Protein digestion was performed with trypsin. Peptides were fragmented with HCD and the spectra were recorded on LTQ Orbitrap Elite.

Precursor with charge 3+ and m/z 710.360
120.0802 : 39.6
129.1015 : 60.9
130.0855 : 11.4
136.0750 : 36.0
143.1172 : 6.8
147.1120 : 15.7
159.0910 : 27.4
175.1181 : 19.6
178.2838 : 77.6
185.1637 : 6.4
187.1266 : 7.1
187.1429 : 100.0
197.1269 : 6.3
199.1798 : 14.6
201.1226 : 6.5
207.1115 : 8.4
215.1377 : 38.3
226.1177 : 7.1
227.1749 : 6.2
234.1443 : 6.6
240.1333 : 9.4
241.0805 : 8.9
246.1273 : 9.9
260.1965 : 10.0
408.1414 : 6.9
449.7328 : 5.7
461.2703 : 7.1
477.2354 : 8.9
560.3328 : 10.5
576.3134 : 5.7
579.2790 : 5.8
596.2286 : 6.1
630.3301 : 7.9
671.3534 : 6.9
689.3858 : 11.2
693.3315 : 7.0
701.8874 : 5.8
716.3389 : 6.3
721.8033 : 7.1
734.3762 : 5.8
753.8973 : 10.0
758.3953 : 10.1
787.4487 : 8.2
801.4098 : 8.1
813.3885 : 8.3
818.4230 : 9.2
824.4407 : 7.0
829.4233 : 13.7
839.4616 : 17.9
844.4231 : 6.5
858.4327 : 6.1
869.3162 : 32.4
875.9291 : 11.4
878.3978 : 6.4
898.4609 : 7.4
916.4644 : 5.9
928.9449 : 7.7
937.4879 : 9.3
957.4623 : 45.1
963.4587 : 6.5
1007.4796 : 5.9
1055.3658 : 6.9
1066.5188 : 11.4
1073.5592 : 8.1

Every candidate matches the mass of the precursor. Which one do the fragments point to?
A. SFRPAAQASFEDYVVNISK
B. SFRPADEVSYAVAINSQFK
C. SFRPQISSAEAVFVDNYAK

A, sequence SFRPAAQASFEDYVVNISK.

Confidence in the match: confident, 99%
Annotation:
- Imm-F, 120.0802
- y(1)-H2O, 129.1015
- y(1)-NH3, 130.0855
- Imm-Y, 136.0750
- y(1), 147.1120
- a(2), 207.1115
- y(2), 234.1443
- int PAA, 240.1333
- int EDY, 408.1414
- b(9)-H2O(2+), 449.7328
- y(4), 461.2703
- int DYVV, 477.2354
- y(5), 560.3328
- b(6), 630.3301
- b(7), 758.3953
- b(8), 829.4233
- b(9)-H2O, 898.4609
- b(9), 916.4644
- y(8), 937.4879
- y(9), 1066.5188